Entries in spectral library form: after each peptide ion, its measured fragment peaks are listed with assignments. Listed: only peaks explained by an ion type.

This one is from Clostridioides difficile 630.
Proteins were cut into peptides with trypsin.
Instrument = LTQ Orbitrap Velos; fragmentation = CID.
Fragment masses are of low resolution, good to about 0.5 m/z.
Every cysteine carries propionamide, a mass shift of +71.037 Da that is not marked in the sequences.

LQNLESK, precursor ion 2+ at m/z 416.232
718.4 : 13 <y6>, 701.4 : 6 <y6-NH3>
598.3 : 10 <b5>, 591.3 : 10 <y5 isotope>
590.3 : 100 <y5>, 581.3 : 4 <b5-NH3>
573.4 : 2 <y5-NH3>, 476.3 : 7 <y4>
469.3 : 3 <b4>, 407.5 : 58 <prec-H2O++>
363.2 : 5 <y3>, 356.2 : 5 <b3>
242.1 : 27 <b2>, 234.1 : 16 <y2>
225.1 : 9 <b2-NH3>, 147.2 : 2 <y1>
P(correct): 99%

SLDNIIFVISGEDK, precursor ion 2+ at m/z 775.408
1349.9 : 12 <y12>, 1015.7 : 19 <b9>
1007.7 : 100 <y9>, 902.6 : 15 <b8>
894.5 : 56 <y8>, 884.6 : 12 <b8-H2O>
656.5 : 13 <b6>, 648.4 : 22 <y6>
639.4 : 16 <b6-NH3>, 631.3 : 20 <y6-NH3>
543.3 : 26 <b5>, 535.3 : 30 <y5>
526.4 : 14 <b5-NH3>, 448.4 : 14 <y4>
P(correct): 99%

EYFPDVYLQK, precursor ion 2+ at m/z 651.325
1010.6 : 9 <y8 isotope>, 1009.5 : 21 <y8>
897.4 : 3 <b7-H2O isotope>, 896.5 : 6 <b7-H2O>
863.5 : 36 <y7 isotope>, 862.5 : 100 <y7>
844.5 : 4 <y7-H2O>, 766.5 : 2 <y6 isotope>
765.4 : 8 <y6>, 751.3 : 3 <b6>
734.4 : 7 <b6-H2O isotope>, 733.3 : 26 <b6-H2O>
642.2 : 15 <prec-H2O++>, 633.4 : 24 <y5-NH3>
552.4 : 8 <y4 isotope>, 551.4 : 41 <y4>
505.4 : 36 <y8++>, 440.1 : 7 <b3>
431.9 : 48 <y7++>, 423.1 : 3 <b3-H2O isotope>
422.1 : 15 <b3-H2O>, 388.3 : 7 <y3>
293.0 : 8 <b2>, 265.1 : 6 <a2>
P(correct): 99%

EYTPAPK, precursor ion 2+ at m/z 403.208
544.2 : 35 <b5-H2O>, 412.3 : 100 <y4>
376.9 : 7 <b3-H2O isotope>, 376.1 : 78 <b3-H2O>
315.2 : 24 <y3>, 244.2 : 25 <y2>
P(correct): 99%

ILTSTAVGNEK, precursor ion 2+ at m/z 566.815
907.5 : 6 <y9 isotope>, 906.5 : 44 <y9>
806.4 : 1 <y8 isotope>, 805.4 : 8 <y8>
718.4 : 5 <y7>, 687.4 : 2 <b7 isotope>
686.5 : 6 <b7>, 668.4 : 3 <b7-H2O>
617.3 : 8 <y6>, 587.3 : 2 <b6>
557.8 : 100 <prec-H2O++>, 547.5 : 2 <y5 isotope>
546.3 : 7 <y5>, 516.3 : 2 <b5>
453.8 : 4 <y9++>, 447.3 : 10 <y4>
390.2 : 3 <y3>, 328.2 : 3 <b3>
227.2 : 7 <b2>, 199.1 : 5 <a2>
P(correct): 99%